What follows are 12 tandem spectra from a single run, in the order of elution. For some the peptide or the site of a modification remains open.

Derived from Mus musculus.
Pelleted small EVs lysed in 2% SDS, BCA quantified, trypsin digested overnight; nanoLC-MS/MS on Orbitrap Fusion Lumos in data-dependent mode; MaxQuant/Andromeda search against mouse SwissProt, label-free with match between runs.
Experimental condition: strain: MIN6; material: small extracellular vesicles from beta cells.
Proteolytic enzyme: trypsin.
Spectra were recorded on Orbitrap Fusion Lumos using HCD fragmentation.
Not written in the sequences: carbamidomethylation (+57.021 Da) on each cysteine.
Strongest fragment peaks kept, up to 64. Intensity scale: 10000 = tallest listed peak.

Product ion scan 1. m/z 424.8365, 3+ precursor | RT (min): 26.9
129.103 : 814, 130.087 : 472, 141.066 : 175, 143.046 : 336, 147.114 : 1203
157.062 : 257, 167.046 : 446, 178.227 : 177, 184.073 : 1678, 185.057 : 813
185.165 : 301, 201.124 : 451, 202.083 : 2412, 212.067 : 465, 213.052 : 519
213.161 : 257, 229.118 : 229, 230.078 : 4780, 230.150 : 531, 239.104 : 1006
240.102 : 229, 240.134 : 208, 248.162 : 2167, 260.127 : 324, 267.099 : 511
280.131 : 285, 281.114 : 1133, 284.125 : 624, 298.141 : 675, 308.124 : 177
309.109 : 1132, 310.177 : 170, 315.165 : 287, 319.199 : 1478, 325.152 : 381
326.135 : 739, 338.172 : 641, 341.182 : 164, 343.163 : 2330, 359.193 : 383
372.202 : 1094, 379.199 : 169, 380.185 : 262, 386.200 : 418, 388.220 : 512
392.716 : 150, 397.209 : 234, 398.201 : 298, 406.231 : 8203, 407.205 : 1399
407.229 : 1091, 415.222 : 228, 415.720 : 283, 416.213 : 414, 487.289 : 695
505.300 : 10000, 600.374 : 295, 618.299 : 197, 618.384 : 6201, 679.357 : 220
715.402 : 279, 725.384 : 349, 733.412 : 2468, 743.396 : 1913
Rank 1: unassigned
Some peaks fit a peptide that may have been co-isolated: NDLVSATK (2+), giving y1 147.114, b2 230.078, y2 248.162, y3 319.199, b3 343.163, y4 406.231, y5 505.300, y6 618.384, y7 733.412

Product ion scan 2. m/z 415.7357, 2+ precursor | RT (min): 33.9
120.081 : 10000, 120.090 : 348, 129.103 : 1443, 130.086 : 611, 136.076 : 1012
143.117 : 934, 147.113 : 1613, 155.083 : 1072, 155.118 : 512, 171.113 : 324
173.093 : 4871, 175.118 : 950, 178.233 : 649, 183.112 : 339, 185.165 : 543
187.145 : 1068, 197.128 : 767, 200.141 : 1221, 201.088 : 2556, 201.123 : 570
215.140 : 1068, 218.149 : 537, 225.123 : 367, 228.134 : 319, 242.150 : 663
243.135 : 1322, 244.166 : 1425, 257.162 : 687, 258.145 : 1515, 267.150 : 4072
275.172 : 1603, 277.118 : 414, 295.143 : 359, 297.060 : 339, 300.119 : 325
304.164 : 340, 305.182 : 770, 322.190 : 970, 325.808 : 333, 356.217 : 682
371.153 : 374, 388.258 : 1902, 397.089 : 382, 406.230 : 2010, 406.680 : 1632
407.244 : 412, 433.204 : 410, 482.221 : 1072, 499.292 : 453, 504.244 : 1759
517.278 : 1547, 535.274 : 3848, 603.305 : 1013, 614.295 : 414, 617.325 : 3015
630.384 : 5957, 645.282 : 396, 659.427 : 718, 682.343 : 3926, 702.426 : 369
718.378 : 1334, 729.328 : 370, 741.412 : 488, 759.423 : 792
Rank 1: AELEIQK
ID confidence: favoured
Alternative assignments: -
Fragment annotation:
y1-H2O 129.103
y1-NH3 130.086
y1 147.113
a2 173.093
b2 201.088
y2-H2O 257.162
y2-NH3 258.145
y2 275.172
int. LEI 356.217
y3 388.258
y4-H2O 499.292
y5 630.384
y6-H2O 741.412
y6 759.423
Likely co-fragmented peptide: FFETSAK (2+), giving y2 218.149, b2 295.143, y3 305.182, y4 406.230, y5 535.274, y6 682.343

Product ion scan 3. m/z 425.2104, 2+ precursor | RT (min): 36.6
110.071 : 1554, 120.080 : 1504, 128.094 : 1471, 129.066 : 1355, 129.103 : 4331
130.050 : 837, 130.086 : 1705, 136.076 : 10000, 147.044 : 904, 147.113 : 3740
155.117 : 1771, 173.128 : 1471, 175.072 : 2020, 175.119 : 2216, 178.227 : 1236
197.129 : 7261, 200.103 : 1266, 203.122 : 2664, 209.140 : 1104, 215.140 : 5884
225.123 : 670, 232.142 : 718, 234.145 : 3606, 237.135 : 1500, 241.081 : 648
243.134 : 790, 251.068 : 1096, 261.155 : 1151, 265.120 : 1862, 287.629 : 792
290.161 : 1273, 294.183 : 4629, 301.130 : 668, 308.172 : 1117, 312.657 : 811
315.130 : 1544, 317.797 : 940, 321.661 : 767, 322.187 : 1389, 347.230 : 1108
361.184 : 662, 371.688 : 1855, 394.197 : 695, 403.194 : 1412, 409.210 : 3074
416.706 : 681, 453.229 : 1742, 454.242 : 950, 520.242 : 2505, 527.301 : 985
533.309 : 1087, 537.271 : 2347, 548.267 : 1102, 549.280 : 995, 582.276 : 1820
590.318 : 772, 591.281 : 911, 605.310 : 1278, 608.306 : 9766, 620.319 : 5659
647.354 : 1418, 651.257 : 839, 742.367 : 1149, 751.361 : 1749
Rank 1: DSNWISK
ID confidence: probable
Alternative assignments: -
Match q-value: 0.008; Order not fixed by the main ion series: D1-S2
Fragment annotation:
y1-H2O 129.103
y1-NH3 130.086
y1 147.113
a2 175.072
y2 234.145
y3 347.230
y4 533.309
y5 647.354

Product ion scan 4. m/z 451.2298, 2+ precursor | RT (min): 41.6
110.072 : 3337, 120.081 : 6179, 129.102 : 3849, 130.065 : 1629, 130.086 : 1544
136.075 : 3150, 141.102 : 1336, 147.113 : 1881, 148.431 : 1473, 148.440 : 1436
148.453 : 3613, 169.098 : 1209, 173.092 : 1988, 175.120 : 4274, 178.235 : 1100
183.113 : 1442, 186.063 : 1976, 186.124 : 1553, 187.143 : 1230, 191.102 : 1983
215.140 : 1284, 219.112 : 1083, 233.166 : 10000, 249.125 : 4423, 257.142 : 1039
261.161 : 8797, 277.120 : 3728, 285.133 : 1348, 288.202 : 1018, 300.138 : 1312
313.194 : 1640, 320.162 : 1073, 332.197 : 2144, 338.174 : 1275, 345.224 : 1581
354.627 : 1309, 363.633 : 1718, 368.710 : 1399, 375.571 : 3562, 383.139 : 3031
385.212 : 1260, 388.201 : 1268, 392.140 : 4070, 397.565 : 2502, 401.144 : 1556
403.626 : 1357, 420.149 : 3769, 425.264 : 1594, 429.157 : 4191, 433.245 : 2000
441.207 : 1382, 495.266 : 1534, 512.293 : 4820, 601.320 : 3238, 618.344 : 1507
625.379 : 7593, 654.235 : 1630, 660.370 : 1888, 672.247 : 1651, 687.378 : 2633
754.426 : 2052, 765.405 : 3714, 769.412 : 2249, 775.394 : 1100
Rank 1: no peptide assigned

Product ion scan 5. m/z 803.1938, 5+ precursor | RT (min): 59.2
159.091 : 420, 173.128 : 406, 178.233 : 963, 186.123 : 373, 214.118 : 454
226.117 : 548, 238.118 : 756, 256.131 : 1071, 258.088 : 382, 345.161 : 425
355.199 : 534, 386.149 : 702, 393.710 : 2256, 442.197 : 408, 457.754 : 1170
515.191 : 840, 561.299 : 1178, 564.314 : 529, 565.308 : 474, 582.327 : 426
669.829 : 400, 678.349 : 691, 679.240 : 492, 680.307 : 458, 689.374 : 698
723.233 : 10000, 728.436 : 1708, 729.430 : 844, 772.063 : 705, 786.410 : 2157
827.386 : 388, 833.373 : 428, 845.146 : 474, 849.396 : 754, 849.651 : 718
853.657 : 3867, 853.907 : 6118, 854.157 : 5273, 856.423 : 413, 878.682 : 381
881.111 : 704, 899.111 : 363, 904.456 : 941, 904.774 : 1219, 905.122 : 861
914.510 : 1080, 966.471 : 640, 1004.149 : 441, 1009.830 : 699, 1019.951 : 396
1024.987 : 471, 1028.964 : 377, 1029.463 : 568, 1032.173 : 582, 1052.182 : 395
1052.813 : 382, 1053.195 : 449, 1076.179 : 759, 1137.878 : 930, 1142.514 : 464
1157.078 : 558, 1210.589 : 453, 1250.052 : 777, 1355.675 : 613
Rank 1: unknown

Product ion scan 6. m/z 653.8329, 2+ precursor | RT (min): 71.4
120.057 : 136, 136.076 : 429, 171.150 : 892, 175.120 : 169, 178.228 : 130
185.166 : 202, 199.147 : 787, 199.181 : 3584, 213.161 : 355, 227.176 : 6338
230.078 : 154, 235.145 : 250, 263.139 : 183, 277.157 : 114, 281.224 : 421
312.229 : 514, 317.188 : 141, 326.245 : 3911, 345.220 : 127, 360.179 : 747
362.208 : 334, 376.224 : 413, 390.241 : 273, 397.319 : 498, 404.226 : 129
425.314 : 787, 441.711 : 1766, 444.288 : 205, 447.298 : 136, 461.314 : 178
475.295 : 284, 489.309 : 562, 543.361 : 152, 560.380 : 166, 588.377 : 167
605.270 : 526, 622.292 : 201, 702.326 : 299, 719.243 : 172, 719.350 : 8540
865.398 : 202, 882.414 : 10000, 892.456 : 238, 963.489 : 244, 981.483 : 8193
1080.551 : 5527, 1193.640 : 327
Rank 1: no confident match

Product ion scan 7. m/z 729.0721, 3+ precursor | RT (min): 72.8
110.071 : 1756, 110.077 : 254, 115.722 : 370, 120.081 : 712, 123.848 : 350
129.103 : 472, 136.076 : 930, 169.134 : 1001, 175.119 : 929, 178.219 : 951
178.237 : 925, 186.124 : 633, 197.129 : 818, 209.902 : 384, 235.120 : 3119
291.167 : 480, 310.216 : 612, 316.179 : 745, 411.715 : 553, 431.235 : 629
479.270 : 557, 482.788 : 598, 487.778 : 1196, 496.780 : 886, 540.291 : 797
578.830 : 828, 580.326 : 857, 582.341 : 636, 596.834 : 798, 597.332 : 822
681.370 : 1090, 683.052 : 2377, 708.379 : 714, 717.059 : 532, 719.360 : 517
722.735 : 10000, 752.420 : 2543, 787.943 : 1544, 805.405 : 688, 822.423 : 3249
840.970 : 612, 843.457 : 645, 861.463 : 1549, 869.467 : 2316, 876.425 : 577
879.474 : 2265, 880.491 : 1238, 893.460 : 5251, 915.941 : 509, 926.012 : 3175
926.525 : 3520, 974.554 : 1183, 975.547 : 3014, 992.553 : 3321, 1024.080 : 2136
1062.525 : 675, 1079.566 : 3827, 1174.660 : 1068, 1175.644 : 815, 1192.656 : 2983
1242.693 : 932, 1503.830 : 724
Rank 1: unknown

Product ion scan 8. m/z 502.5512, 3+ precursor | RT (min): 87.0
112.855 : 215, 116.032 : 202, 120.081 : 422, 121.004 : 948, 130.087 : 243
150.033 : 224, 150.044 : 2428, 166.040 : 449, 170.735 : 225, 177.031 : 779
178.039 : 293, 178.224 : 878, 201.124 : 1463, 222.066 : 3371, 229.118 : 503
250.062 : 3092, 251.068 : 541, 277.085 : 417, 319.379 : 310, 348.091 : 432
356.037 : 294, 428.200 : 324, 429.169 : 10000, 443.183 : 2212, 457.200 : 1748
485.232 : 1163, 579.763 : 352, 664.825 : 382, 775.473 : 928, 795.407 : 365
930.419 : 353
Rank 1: unidentified

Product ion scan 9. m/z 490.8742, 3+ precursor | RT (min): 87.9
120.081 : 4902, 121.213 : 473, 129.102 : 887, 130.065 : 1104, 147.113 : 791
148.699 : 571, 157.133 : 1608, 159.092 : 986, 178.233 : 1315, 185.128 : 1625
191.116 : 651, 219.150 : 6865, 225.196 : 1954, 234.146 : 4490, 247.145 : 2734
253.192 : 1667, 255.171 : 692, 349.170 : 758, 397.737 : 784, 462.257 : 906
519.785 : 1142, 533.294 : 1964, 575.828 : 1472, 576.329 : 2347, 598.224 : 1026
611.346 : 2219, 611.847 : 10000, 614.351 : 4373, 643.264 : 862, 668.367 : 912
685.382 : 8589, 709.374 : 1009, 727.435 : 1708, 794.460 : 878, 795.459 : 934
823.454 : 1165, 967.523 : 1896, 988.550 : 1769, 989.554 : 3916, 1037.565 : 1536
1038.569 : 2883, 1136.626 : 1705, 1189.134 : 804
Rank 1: none found

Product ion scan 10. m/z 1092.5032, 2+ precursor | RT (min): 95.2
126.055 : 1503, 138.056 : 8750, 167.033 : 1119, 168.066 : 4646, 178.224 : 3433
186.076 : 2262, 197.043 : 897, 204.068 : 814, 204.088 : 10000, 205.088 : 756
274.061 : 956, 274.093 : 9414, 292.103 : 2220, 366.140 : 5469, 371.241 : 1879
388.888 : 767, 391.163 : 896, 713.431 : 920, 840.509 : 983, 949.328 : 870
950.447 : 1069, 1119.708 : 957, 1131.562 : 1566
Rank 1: unknown

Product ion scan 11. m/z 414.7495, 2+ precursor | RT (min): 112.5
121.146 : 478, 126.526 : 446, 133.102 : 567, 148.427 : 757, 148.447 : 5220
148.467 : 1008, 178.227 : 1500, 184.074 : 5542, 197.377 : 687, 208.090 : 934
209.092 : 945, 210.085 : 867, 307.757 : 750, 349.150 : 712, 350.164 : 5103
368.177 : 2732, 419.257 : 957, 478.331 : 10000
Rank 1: not identified

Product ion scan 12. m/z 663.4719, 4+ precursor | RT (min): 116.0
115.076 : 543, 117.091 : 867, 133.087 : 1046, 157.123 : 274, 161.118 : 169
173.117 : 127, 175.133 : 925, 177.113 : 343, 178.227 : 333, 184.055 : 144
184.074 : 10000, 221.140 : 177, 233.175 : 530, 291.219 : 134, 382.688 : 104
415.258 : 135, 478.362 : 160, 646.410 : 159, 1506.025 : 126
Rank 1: no peptide assigned